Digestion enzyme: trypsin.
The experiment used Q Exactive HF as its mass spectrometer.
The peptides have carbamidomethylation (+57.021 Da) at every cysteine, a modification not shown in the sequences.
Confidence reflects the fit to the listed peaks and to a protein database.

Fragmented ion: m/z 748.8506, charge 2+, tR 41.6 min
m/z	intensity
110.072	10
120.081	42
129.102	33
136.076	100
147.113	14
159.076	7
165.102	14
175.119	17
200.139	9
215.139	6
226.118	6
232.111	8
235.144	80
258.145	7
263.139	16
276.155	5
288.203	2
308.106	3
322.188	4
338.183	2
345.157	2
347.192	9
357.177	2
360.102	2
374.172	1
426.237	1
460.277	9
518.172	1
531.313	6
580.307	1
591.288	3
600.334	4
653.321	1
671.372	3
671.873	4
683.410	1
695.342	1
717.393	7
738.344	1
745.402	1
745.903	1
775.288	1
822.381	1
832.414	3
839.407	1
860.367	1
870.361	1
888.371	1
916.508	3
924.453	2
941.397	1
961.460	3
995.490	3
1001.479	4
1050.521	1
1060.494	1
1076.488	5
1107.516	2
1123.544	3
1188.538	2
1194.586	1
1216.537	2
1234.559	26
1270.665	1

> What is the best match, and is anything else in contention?
YVGTDEDWALAEK
Confidence: 99%

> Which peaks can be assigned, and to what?
129.102: y1-H2O; 136.076: Y immonium; 147.113: y1; 159.076: internal GT; 235.144: a2; 258.145: y2-H2O; 263.139: b2; 276.155: y2; 347.192: y3; 360.102: internal DED; 460.277: y4; 531.313: y5; 717.393: y6; 832.414: y7; 961.460: y8; 1076.488: y9; 1216.537: y11-H2O; 1234.559: y11

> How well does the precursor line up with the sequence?
By calculation the m/z is 748.8488, which means an error of +2.4 ppm.

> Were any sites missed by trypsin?
It has none.